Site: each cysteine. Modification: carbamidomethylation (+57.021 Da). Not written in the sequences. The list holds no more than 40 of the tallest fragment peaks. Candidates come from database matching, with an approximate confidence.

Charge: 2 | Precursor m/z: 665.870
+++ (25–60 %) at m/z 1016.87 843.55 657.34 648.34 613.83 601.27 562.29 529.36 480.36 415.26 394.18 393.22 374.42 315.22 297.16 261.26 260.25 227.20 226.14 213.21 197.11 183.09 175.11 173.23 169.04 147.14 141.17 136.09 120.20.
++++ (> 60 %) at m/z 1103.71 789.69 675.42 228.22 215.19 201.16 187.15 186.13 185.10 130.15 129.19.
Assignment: INSNLNLSTIGGK (0.99)
Modified residues: none | Formula: C56H99N17O20 | Source protein: Acetate kinase (ackA, P57272) | Position in protein: 359-371 | Observed mass: 1329.725 Da | Residues whose order the peaks leave open: I1-N2, N4-L5, S8-T9
Interpreted peaks: 147.14 -> y1 +K, 261.26 -> y3 +GG, 374.42 -> y4 +I, 562.29 -> y6 +ST, 675.42 -> y7 +L, 789.69 -> y8 +N, 1016.87 -> y10 +NL, 1103.71 -> y11 +S, 228.22 -> b2 +IN, 315.22 -> b3 +S, 129.19 -> y1-H2O, 186.13 -> y2-H2O, 297.16 -> b3-H2O, 657.34 -> precursor-H2O(2+)

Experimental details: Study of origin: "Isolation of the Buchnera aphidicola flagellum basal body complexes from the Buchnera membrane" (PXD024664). The sample comes from Buchnera aphidicola str. APS (Acyrthosiphon pisum). Recorded for this sample: strain: APS (symbiont of Acyrthosiphon pisum); material: Buchnera cells isolated from pea aphids; host: Acyrthosiphon pisum line LSR1, 4th instar. Digest: trypsin. Tandem mass spectra were obtained on Orbitrap Fusion. Fragment m/z values are accurate only to about 0.5.